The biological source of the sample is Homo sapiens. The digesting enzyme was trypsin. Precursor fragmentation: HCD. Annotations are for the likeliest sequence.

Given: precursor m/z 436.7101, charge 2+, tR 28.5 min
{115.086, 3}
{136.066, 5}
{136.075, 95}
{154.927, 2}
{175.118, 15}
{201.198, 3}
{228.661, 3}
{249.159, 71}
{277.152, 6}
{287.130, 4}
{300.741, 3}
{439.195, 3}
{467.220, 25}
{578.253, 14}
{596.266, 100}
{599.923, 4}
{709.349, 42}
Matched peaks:
y1 175.118
y3 467.220
y4 596.266
y5 709.349
b2 277.152
y2-NH3 287.130
y4-H2O 578.253
a2 249.159
immonium Y 136.075
Proposed sequence: YLEYER (0.95)
Theoretical neutral mass: 871.4076 Da | Error: -2.2 ppm | Share of listed intensity explained: 94% | From protein: Interferon regulatory factor 2-binding protein 1 (IRF2BP1, Q8IU81) | Order not fixed by the main ion series: Y4-E5